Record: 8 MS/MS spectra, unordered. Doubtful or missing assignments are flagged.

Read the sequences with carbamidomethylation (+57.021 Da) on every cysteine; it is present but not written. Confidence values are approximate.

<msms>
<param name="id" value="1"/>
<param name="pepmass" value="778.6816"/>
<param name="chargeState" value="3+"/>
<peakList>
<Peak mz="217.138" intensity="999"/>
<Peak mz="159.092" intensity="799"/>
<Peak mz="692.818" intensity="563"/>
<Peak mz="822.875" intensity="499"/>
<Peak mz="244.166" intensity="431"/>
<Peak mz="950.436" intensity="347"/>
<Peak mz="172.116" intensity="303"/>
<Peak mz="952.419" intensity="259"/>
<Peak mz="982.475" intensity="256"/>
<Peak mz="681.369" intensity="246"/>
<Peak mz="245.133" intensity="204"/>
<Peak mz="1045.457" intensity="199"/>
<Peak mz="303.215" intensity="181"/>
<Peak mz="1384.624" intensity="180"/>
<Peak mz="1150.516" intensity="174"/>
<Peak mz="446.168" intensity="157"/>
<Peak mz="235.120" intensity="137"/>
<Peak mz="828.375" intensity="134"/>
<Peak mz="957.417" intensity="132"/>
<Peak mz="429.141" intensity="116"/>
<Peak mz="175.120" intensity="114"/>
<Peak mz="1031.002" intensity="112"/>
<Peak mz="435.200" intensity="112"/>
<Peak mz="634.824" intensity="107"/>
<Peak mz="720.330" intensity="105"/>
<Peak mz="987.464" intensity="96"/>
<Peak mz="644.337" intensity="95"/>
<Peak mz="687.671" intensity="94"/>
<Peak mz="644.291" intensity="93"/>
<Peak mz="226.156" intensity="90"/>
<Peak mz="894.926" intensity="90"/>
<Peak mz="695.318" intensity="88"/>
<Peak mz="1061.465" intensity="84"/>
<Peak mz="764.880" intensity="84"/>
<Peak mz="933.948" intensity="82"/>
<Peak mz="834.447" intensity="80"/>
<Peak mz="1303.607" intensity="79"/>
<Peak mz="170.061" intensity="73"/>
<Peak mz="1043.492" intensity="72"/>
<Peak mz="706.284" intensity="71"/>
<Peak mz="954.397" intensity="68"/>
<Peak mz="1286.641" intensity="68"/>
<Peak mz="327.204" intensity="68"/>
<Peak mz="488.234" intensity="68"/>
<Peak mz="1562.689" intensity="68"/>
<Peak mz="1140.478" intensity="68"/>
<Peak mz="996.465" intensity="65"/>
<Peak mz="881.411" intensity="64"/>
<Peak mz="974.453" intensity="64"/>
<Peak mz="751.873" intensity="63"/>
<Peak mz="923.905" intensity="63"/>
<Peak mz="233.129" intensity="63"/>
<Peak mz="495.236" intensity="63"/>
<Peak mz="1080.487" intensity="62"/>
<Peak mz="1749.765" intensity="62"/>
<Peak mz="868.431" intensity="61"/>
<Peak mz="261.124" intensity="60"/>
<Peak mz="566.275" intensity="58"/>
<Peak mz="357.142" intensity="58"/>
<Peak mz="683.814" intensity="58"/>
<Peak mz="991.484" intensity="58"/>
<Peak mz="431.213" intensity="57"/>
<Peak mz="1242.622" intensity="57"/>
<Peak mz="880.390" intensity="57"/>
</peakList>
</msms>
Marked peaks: 159.09 is imm W, 217.14 is a2, 226.16 is y2-H2O, 233.13 is PY-CO internal, 235.12 is PH internal, 244.17 is y2, 245.13 is b2, 261.12 is PY internal, 327.20 is y3-H3PO4, 357.14 is GSDP internal, 431.21 is b3, 435.20 is PHAE internal, 446.17 is WGSD internal, 488.23 is b4, 495.24 is PYPH internal, 566.28 is PYPHA internal, 644.29 is y11 2+, 695.32 is PYPHAE internal, 822.88 is y14 2+, 880.39 is y15 2+, 923.91 is y16 2+, 952.42 is y17 2+, 996.47 is y18-H3PO4 2+, 1045.46 is y18 2+, 1061.47 is y9-H2O, 1150.52 is y10, 1286.64 is y12-H3PO4
Potential peptides:
1. MLWGSDPYPHAEPQQATT(+79.97)PK, very likely, 90%
2. MLWGSDPYPHAEPQQAT(+79.97)TPK, long shot, 5%
The site of the modification is ambiguous.

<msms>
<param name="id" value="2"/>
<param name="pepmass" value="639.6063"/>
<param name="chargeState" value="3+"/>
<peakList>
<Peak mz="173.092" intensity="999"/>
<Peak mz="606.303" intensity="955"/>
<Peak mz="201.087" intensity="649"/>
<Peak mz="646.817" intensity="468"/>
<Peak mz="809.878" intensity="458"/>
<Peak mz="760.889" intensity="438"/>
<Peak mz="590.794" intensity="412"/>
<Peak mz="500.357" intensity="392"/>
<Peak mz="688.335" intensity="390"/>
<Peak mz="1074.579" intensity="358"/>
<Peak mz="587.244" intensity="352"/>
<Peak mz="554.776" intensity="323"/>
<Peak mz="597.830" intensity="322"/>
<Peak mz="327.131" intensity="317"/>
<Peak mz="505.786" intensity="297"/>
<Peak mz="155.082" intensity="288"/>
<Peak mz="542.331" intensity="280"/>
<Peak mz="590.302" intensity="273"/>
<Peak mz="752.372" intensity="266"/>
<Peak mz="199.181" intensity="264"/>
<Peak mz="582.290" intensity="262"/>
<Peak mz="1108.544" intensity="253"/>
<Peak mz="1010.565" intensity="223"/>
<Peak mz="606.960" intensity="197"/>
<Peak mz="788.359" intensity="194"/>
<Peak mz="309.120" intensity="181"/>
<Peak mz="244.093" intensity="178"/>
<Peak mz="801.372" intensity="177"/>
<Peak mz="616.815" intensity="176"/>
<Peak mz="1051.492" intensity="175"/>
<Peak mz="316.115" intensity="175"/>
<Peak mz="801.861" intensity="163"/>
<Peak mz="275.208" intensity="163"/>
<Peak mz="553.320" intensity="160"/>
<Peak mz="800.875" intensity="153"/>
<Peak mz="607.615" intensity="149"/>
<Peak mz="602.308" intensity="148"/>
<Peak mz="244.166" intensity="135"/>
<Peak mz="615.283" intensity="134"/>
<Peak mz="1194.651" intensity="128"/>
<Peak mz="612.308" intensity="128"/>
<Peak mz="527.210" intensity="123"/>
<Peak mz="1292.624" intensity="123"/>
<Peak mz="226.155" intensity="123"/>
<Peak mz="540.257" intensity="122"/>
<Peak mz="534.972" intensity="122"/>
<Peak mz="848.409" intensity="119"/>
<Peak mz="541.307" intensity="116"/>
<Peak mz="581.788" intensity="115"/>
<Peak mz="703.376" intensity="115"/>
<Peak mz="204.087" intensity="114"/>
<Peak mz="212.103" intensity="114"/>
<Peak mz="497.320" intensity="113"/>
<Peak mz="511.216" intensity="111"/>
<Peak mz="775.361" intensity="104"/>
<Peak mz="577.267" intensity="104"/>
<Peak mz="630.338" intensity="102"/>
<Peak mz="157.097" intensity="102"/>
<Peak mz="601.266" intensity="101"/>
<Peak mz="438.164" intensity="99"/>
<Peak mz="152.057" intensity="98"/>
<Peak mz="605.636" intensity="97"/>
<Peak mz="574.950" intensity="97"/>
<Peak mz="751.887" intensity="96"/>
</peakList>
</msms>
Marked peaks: -
Potential peptides: not identified

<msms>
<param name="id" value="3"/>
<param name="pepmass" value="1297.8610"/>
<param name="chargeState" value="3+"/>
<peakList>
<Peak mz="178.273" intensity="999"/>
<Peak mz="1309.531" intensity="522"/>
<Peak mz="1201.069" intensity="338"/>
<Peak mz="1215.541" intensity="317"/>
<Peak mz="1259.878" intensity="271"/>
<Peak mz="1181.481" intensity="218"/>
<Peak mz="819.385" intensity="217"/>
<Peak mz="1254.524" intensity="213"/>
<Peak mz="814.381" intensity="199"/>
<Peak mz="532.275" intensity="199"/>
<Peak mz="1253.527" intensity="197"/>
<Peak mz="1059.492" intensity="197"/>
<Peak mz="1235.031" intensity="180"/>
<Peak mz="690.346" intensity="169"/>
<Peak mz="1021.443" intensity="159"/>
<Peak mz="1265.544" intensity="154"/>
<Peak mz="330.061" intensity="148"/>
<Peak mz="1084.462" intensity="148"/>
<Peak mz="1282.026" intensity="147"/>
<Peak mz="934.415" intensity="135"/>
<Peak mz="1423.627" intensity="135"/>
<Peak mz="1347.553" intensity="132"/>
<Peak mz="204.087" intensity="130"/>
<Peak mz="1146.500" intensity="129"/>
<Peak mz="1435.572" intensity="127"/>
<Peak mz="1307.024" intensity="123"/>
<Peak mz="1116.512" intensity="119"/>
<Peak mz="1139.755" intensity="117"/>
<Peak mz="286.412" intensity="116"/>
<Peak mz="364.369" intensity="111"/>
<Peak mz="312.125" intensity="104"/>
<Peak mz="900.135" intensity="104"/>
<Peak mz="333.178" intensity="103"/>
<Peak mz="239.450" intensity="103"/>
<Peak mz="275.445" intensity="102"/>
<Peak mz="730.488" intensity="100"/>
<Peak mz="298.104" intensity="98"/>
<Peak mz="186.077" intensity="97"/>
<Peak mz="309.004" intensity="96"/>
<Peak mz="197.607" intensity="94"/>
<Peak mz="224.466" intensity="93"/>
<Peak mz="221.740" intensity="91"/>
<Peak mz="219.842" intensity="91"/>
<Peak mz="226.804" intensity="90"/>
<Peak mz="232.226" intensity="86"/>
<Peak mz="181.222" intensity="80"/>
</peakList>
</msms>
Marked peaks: -
Potential peptides: no confident match

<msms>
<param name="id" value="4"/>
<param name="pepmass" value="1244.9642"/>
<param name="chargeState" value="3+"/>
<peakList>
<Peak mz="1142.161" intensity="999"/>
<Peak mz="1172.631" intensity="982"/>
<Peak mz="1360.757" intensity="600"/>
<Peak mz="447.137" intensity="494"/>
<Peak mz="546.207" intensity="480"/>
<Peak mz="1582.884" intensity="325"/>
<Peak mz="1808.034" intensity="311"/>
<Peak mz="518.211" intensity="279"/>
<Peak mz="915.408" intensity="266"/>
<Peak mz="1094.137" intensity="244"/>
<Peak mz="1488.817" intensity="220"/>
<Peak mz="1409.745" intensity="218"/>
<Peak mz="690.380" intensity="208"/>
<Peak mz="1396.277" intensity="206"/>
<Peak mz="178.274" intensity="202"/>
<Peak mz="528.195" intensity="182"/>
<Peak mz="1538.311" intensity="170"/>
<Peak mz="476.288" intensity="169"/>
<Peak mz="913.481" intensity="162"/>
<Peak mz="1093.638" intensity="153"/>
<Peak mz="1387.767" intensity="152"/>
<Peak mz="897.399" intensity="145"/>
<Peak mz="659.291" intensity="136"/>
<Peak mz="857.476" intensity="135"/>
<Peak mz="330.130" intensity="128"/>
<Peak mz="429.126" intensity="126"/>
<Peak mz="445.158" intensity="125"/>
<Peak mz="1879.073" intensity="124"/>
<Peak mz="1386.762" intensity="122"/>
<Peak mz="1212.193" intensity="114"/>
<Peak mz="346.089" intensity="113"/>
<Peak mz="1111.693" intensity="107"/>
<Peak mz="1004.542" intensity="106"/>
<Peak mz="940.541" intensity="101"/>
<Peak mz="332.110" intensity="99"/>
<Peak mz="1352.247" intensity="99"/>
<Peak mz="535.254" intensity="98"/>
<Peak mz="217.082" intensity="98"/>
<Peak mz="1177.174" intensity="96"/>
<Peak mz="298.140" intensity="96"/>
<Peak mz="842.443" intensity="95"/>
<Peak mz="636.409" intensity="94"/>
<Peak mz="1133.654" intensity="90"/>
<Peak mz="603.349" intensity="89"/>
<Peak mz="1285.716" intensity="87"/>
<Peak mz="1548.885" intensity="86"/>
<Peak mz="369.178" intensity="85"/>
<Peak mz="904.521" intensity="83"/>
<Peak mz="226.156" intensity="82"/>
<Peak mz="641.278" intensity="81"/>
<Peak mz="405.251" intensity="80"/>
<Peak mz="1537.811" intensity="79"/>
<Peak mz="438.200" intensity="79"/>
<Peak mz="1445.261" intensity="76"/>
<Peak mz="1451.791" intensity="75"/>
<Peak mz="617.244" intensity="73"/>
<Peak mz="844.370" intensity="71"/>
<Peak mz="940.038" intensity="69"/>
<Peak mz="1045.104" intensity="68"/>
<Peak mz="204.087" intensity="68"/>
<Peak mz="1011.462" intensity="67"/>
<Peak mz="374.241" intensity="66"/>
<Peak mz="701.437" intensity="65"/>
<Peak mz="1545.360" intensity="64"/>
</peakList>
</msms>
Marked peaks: 217.08 is b2, 226.16 is PK internal, 298.14 is PAE internal, 330.13 is DDV internal, 332.11 is b3, 346.09 is DDD internal, 369.18 is APAE internal, 374.24 is y3, 405.25 is PPPI internal, 429.13 is b4-H2O, 445.16 is DDDV internal, 447.14 is b4, 476.29 is PPPIA internal, 518.21 is a5, 528.20 is b5-H2O, 546.21 is b5, 603.35 is y5, 636.41 is PKPVTI internal, 641.28 is b6-H2O, 659.29 is b6, 690.38 is y6, 844.37 is b8, 897.40 is b9-H2O, 904.52 is y17 2+, 915.41 is b9, 940.04 is y18 2+, 940.54 is y18 2+ M+1, 1004.54 is y9, 1045.10 is y20 2+, 1093.64 is y21 2+, 1094.14 is y21 2+ M+1, 1133.65 is y22-NH3 2+, 1142.16 is y22 2+, 1172.63 is y11, 1212.19 is y24-H3PO4 2+, 1285.72 is y12, 1360.76 is y27-H3PO4 2+, 1386.76 is y13, 1387.77 is y13 M+1, 1396.28 is y28-H3PO4 2+, 1409.75 is y27 2+, 1445.26 is y28 2+, 1488.82 is y30-H3PO4 2+, 1537.81 is y30 2+, 1538.31 is y30 2+ M+1, 1545.36 is y31-H3PO4 2+, 1582.88 is y15, 1808.03 is y17, 1879.07 is y18
Potential peptides:
1. TDDDVIGQAPAEAS(+79.97)PPPIAPKPVTIPASQVSTQNLK, near certain, 99%

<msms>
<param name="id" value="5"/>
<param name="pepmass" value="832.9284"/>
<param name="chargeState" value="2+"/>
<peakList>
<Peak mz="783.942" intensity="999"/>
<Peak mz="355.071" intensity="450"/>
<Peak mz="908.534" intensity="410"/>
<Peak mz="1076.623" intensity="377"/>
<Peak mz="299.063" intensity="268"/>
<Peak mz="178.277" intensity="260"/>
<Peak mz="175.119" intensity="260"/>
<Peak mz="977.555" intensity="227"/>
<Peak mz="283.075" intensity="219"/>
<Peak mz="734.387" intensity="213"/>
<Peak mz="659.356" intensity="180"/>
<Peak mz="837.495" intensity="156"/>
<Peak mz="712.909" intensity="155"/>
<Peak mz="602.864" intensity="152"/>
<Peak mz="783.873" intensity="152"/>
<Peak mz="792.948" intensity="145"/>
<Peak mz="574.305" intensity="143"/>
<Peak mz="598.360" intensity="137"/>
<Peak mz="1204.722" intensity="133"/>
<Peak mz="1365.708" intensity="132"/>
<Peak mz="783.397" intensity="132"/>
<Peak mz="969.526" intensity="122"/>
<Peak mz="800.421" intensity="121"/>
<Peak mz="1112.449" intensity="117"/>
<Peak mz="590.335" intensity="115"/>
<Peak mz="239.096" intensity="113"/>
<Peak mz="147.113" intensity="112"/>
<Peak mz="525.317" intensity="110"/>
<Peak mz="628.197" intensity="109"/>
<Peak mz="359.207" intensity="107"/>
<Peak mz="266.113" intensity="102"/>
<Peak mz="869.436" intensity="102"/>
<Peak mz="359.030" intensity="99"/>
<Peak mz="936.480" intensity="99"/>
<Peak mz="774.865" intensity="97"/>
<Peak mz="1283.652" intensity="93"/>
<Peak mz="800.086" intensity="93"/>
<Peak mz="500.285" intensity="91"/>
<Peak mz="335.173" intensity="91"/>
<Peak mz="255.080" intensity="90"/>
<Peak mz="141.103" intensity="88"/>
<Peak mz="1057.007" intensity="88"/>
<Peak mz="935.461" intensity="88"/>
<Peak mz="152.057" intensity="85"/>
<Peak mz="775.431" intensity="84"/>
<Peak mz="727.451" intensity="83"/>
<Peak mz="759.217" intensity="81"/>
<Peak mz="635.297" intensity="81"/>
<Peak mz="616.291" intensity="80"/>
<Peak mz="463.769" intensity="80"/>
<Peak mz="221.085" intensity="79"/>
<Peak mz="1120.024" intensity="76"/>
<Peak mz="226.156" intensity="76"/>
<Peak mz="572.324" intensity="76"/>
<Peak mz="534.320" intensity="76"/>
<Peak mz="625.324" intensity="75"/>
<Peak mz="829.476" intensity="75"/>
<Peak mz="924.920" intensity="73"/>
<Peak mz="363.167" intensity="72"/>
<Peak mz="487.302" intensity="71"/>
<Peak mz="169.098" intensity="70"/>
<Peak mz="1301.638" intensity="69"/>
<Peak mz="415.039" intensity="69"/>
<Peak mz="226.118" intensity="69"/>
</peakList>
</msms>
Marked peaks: -
Potential peptides: unknown

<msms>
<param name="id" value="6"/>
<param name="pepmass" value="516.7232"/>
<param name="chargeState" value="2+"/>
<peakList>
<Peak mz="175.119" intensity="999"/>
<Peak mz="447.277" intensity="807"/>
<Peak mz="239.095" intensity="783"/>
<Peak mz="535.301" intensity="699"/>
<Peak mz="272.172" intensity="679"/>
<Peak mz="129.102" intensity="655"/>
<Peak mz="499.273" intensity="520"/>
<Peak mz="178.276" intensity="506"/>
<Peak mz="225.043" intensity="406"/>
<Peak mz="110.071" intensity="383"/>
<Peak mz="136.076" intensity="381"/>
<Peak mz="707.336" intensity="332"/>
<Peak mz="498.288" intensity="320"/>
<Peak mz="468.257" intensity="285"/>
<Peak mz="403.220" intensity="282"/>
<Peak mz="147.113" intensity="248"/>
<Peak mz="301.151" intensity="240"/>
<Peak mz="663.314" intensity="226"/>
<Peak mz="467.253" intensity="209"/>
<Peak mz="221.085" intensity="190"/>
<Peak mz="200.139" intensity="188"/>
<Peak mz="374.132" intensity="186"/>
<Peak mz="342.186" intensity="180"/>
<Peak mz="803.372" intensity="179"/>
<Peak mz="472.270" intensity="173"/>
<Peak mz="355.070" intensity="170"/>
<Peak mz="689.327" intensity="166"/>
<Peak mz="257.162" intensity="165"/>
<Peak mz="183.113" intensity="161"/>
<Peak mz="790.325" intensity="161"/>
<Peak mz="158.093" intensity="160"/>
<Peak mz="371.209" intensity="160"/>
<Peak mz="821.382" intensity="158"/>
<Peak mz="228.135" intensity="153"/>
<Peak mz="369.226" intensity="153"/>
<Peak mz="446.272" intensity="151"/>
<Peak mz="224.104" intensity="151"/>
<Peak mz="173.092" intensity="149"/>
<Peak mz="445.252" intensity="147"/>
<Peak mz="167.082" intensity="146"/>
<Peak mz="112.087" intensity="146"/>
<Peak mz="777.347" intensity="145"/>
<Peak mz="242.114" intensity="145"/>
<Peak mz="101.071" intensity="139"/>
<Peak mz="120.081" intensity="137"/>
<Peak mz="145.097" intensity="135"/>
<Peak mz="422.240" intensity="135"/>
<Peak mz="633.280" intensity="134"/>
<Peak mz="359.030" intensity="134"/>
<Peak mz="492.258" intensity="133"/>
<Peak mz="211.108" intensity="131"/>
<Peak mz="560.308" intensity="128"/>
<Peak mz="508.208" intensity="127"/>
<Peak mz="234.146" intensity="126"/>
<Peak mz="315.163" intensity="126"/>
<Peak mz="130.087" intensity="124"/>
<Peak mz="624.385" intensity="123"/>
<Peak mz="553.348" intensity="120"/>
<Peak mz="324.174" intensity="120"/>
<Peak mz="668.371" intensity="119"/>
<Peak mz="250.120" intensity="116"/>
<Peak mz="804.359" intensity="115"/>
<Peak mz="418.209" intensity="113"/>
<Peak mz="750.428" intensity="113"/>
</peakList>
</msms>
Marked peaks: -
Potential peptides: unknown

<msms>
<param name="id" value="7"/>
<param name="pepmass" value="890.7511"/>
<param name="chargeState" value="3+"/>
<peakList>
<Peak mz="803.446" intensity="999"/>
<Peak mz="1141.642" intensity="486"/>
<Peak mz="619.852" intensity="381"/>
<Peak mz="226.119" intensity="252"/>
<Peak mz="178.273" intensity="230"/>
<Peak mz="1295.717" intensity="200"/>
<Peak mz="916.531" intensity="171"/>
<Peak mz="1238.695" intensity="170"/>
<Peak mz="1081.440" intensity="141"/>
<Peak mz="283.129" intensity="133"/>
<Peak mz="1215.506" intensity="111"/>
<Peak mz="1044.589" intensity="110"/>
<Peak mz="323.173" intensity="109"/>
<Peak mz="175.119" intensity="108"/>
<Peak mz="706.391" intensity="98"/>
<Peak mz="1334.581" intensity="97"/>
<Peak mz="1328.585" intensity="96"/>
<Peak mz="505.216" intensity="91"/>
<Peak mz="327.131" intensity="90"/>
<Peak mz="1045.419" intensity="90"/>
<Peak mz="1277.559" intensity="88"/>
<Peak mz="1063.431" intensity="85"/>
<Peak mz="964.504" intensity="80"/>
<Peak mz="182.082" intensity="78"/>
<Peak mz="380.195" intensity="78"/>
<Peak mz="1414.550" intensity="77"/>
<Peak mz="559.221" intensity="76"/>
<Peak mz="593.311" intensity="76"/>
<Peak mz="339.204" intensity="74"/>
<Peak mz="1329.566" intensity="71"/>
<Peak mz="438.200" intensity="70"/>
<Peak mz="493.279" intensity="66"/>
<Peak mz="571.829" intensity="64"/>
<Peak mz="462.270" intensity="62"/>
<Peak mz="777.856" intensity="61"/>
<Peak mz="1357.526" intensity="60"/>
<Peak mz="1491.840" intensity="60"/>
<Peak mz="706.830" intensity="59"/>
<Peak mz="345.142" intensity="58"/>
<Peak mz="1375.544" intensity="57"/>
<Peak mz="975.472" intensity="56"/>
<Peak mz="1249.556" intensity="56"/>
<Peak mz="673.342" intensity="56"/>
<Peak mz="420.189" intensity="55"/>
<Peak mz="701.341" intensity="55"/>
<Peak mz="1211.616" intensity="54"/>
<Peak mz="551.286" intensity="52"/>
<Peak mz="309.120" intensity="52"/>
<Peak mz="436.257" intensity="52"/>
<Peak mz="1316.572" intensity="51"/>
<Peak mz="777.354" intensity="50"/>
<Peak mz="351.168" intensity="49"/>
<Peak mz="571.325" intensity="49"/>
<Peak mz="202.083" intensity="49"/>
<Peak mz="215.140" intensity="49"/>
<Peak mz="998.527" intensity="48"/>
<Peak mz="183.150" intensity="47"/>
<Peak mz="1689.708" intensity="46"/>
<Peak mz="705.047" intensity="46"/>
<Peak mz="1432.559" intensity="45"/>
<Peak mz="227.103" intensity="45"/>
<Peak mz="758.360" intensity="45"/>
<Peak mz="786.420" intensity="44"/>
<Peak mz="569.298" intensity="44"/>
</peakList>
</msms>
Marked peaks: 175.12 is y1, 226.12 is PQ internal, 323.17 is PPQ internal, 327.13 is b3-H2O, 339.20 is PQL internal, 345.14 is b3, 380.20 is GPPQ internal, 436.26 is PPQL internal, 462.27 is y4, 559.22 is b5-H2O, 571.33 is y10 2+, 571.83 is y10 2+ M+1, 593.31 is y5, 619.85 is y11 2+, 706.39 is y6, 786.42 is y7-NH3, 803.45 is y7, 916.53 is y8, 998.53 is y20-H3PO4 2+, 1044.59 is y9, 1081.44 is b11-H3PO4, 1141.64 is y10, 1238.70 is y11, 1277.56 is b13-H3PO4, 1295.72 is y12, 1334.58 is b14-H3PO4, 1357.53 is b13-H2O, 1375.54 is b13, 1414.55 is b14-H2O, 1432.56 is b14, 1491.84 is y14
Potential peptides:
1. ESQMTPSHGGS(+79.97)PVGPPQLPIMSSLR, likely, 70%
2. ESQMTPS(+79.97)HGGSPVGPPQLPIMSSLR, long shot, 20%
3. ESQMT(+79.97)PSHGGSPVGPPQLPIMSSLR, long shot, 10%
The site of the modification is ambiguous.

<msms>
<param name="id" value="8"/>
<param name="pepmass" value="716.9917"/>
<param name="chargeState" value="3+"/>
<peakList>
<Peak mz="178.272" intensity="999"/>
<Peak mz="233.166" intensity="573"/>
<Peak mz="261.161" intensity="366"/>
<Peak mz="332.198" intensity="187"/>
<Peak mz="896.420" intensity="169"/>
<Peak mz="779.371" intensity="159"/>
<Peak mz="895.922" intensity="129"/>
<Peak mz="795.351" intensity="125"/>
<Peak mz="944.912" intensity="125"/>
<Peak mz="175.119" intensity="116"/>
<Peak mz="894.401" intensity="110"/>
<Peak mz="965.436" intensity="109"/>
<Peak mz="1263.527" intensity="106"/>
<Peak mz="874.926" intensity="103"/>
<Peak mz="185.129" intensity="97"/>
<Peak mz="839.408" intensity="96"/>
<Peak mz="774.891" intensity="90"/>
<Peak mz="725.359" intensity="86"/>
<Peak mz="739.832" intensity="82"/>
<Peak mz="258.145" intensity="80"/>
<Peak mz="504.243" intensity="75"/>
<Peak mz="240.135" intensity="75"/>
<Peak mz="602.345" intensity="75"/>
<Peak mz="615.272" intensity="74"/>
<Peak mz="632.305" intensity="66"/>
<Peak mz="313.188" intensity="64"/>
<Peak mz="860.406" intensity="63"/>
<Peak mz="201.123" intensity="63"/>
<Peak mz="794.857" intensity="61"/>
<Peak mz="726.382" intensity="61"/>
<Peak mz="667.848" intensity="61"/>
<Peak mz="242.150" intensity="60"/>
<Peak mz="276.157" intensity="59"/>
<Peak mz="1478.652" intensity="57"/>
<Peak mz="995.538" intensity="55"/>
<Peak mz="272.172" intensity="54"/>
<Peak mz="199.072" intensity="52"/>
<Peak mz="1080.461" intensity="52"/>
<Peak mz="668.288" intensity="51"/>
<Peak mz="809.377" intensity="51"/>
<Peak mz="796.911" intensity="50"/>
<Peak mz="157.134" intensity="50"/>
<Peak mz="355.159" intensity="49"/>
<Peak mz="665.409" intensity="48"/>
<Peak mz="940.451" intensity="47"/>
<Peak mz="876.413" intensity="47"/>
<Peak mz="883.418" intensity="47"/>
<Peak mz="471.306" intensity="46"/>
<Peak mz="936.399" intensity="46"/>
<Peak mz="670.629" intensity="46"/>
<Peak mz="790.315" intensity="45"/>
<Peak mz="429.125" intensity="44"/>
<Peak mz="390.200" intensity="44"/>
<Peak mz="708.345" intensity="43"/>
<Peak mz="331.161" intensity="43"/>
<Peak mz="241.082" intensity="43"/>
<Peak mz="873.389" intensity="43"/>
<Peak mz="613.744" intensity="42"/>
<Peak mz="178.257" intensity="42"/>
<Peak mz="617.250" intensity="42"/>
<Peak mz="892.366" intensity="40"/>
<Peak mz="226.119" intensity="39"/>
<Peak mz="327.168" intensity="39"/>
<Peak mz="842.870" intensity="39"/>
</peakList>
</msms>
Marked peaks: 157.13 is LA-CO internal, 185.13 is LA internal, 233.17 is a2, 242.15 is LQ internal, 258.15 is y2-H2O, 261.16 is b2, 276.16 is y2, 313.19 is ALQ internal, 332.20 is b3, 390.20 is y3, 504.24 is y4, 615.27 is y5-NH3, 632.31 is y5, 739.83 is y13-H3PO4 2+, 779.37 is y6, 860.41 is y15-H3PO4 2+, 894.40 is y7, 895.92 is y16-H3PO4 2+, 896.42 is y16-H3PO4 2+ M+1, 936.40 is y16-NH3 2+, 944.91 is y16 2+, 965.44 is y8, 1080.46 is y9, 1263.53 is y11-H3PO4, 1478.65 is y13-H3PO4
Potential peptides:
1. FLALQSKNS(+79.97)DADFQNNEK, likely, 70%
2. FLALQS(+79.97)KNSDADFQNNEK, long shot, 25%
The site of the modification is ambiguous.

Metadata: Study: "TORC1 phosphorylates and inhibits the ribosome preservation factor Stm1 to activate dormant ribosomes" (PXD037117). The study's record names Saccharomyces cerevisiae and Homo sapiens. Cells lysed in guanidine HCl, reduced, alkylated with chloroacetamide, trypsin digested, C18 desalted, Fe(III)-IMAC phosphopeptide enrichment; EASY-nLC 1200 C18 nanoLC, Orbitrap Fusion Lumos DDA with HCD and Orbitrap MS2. Spectra from Orbitrap Fusion Lumos.